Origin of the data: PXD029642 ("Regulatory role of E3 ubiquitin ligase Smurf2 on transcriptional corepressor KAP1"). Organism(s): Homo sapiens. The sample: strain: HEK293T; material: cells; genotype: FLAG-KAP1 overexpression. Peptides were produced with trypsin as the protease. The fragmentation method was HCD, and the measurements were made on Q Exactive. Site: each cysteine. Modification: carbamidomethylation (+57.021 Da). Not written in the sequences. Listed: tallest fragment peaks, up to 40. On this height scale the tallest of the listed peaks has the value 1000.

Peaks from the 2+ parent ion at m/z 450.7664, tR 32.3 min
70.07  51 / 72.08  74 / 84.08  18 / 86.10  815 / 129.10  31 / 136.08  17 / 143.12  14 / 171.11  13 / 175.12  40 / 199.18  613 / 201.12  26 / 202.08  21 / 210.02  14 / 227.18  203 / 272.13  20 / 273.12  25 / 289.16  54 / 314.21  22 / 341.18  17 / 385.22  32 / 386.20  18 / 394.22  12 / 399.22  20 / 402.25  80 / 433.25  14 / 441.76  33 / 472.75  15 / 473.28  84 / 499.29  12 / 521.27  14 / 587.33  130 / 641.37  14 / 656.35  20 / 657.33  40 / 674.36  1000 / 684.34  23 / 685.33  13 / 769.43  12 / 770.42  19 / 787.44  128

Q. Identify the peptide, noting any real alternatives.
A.
- LLSNAINR: confident

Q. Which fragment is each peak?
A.
* 86.10 = immonium L/I
* 175.12 = y1
* 199.18 = a2
* 201.12 = LS internal
* 202.08 = SN internal
* 227.18 = b2
* 272.13 = y2-NH3
* 273.12 = SNA internal
* 289.16 = y2
* 314.21 = b3
* 385.22 = y3-NH3
* 386.20 = LSNA internal
* 394.22 = y7^2
* 402.25 = y3
* 441.76 = p-H2O^2
* 473.28 = y4
* 499.29 = b5
* 587.33 = y5
* 656.35 = y6-H2O
* 657.33 = y6-NH3
* 674.36 = y6
* 769.43 = y7-H2O
* 770.42 = y7-NH3
* 787.44 = y7